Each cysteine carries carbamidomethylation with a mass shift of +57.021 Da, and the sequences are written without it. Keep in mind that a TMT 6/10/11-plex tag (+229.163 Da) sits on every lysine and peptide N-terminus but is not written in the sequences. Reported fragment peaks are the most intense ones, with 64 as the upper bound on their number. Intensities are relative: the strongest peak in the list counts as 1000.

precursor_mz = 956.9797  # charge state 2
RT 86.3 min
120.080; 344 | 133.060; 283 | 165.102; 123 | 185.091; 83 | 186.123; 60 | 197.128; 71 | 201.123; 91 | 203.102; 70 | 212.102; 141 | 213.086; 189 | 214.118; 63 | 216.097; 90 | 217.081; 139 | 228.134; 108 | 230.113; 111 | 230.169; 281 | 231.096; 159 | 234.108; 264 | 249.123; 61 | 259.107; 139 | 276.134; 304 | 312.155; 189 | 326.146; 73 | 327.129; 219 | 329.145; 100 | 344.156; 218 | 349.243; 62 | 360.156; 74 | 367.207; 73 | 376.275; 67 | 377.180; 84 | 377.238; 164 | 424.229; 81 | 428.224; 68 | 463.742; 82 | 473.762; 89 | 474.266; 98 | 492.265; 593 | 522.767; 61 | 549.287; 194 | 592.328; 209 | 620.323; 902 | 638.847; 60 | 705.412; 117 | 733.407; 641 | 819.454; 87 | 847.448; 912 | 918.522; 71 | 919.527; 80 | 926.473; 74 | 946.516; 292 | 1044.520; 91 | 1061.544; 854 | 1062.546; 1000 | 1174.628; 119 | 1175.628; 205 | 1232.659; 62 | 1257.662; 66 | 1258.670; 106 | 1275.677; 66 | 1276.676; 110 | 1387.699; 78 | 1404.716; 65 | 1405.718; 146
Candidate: FDGALNVDLTEFQTN
Assignment confidence: confident, 99%
Modified residues: only the fixed ones | Bond coverage: 13 of 14 | Peptide ends: one end was not made by the enzyme
Peak annotations: 133.060 is y(1) | 234.108 is y(2) | 377.238 is b(1) | 492.265 is b(2) | 549.287 is b(3) | 620.323 is b(4) | 733.407 is b(5) | 847.448 is b(6) | 946.516 is b(7) | 1061.544 is b(8) | 1174.628 is b(9) | 1275.677 is b(10) | 1404.716 is b(11) | 216.097 is y(2)-18 | 217.081 is y(2)-17 | 344.156 is y(3)-18 | 1044.520 is b(8)-17 | 1257.662 is b(10)-18 | 1387.699 is b(11)-17 | 349.243 is a(1) | 592.328 is a(4) | 705.412 is a(5) | 819.454 is a(6) | 918.522 is a(7) | 186.123 is int NV-28 | 203.102 is int TE-28 | 212.102 is int QT-18 | 213.086 is int TE-18 | 214.118 is int NV | 228.134 is int LN | 230.113 is int QT | 231.096 is int TE | 276.134 is int FQ | 329.145 is int NVD | 377.180 is int FQT | 120.080 is immonium F | 230.169 is tag ion | 919.527 is a(7) M+1 | 1062.546 is b(8) M+1

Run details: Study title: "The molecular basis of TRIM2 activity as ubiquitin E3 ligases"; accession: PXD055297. The study's record names Homo sapiens and Mus musculus. Experimental condition: method: TMT isobaric labelling, high pH reversed-phase fractionation, nanoLC-MS/MS DDA; fraction: fraction 11. The enzyme used for digestion was trypsin. Note that fragmentation was by HCD.